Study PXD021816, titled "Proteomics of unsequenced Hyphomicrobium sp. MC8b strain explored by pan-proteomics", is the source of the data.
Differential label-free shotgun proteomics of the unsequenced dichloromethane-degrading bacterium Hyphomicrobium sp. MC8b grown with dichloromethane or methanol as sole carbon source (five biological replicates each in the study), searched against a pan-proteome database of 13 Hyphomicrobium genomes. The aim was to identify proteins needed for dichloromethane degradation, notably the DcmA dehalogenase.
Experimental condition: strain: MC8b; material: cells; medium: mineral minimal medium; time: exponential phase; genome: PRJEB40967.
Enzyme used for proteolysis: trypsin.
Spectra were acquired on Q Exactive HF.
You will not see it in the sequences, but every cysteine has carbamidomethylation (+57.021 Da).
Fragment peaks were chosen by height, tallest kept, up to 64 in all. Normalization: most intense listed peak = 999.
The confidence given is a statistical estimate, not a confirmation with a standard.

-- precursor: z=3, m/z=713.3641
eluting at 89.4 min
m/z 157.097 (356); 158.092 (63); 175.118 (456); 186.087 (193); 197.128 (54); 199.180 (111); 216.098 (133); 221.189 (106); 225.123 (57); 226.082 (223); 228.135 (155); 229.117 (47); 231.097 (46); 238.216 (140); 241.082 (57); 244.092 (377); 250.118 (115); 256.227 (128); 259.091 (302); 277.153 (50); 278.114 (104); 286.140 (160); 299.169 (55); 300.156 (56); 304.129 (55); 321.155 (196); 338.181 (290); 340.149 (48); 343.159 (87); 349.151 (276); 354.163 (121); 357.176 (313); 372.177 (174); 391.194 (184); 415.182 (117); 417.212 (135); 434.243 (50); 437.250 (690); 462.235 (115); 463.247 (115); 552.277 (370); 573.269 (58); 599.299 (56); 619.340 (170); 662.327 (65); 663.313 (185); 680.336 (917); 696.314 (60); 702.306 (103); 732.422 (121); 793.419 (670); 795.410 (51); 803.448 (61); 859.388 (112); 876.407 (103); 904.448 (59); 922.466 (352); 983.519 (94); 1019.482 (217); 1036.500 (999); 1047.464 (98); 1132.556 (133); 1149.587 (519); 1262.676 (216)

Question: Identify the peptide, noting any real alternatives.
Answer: GVEELANYLINEIQDVYR
Probability: 0.99

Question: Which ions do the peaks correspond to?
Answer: 157.097 = b2, 158.092 = y1-NH3, 175.118 = y1, 186.087 = int AN, 216.098 = int NE-CO, 226.082 = int NE-H2O, 228.135 = int IN, 229.117 = int VE, 231.097 = int EE-CO, 241.082 = int EE-H2O, 244.092 = int NE, 250.118 = int NY-CO, 259.091 = int EE, 277.153 = int YL, 278.114 = int NY, 286.140 = b3, 299.169 = int LAN, 321.155 = y2-NH3, 338.181 = y2, 343.159 = int QDV, 349.151 = int ANY, 354.163 = int EEL-H2O, 357.176 = int INE, 372.177 = int EEL, 391.194 = int NYL, 415.182 = b4, 437.250 = y3, 462.235 = int LANY, 552.277 = y4, 599.299 = b6, 662.327 = y5-H2O, 663.313 = y5-NH3, 680.336 = y5, 696.314 = b7-NH3, 793.419 = y6, 859.388 = b8-NH3, 876.407 = b8, 904.448 = y7-H2O, 922.466 = y7, 1019.482 = y8-NH3, 1036.500 = y8, 1132.556 = y9-NH3, 1149.587 = y9, 1262.676 = y10

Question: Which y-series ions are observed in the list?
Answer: y1, y2, y3, y4, y5, y6, y7, y8, y9 and y10.

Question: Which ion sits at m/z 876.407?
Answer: Identity of m/z 876.407: b8 - the first 8 residues (GVEELANY), charge 1+.